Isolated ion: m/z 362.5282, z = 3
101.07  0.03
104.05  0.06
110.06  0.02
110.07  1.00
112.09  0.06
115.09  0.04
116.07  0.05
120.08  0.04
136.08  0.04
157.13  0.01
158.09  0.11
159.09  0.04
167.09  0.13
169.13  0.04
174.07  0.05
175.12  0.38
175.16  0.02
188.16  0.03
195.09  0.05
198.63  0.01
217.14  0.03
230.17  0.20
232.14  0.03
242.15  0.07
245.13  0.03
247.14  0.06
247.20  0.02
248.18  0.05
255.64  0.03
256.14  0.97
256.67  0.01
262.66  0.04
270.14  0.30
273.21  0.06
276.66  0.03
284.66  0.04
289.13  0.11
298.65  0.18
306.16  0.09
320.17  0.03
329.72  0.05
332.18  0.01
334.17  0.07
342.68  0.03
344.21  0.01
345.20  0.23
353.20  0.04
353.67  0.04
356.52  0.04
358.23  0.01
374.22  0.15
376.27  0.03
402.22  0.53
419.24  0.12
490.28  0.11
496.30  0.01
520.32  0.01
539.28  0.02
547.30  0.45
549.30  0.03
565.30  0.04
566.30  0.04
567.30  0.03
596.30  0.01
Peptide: [TMT6plex]-DGHGALMR (0.99)
Precursor error: -2.1 ppm | Intensity explained: 68% | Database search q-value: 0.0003
Assigned peaks:
110.07  imm. H
402.22  b2
547.30  y5
175.12  y1
270.14  b3^2
345.20  b1
230.17  intact tag
298.65  b4^2
374.22  a2
167.09  int GH-CO
419.24  y3
158.09  y1-NH3
490.28  y4
289.13  y2-NH3
306.16  y2
334.17  b5^2
242.15  int GAL
112.09  imm. R-NH3
104.05  imm. M
195.09  int GH
356.52  parent-H2O^3
217.14  int LM-CO
342.68  y6^2
245.13  int LM
539.28  b3
596.30  b4

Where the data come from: This sample is of Qipengyuania flava origin. Sample conditions: strain: 21-3; genome: CP032228; material: cells; genotype: wild type; medium: 2216E marine broth in artificial seawater. The protease here was trypsin. Spectra were recorded on Q Exactive Plus using HCD fragmentation.